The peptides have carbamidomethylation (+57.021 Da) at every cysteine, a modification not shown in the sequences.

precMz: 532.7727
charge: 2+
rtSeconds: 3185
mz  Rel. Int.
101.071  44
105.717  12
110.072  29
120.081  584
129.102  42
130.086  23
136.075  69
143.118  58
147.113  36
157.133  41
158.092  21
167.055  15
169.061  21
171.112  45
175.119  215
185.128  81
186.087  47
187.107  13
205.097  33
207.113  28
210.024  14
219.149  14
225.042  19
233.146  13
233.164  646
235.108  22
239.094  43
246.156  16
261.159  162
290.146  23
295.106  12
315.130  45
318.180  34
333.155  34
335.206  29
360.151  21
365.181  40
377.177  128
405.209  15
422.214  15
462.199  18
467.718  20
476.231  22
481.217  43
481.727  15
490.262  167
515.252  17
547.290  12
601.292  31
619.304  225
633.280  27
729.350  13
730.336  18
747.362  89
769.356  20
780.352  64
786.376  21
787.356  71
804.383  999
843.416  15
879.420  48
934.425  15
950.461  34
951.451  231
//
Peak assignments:
175.119	y1 +R
290.146	y2 +D
377.177	y3 +S
490.262	y4 +I
619.304	y5 +E
747.362	y6 +Q
804.383	y7 +G
951.451	y8 +F
476.231	y8++
261.159	b2 +LF
318.180	b3 +G
158.092	y1-NH3
360.151	y3-NH3
601.292	y5-H2O
729.350	y6-H2O
730.336	y6-NH3
365.181	y6-H2O++
786.376	y7-H2O
787.356	y7-NH3
934.425	y8-NH3
467.718	y8-NH3++
233.164	a2
186.087	GQ internal
205.097	FG internal
315.130	GQE internal
333.155	FGQ internal
462.199	FGQE internal
101.071	imm. Q
120.081	imm. F
Possible sequences:
* LFGQEISDR | 0.99
Modified residues: none; Elemental formula: C46H73N13O16; Cleavages seen: 8 of 8; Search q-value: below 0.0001

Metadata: The sample analysed here came from Marchantia polymorpha. Conditions of this sample: run type: fraction series; material: thallus with rhizoids; pooled conditions: Tak-1, Tak-2, Mpfer-1, Mpmri-1; extract: strong cation exchange fractionation; fraction: SCX fraction 8. Cleavage enzyme: trypsin. Fragmentation by HCD; spectra measured on Q Exactive Plus.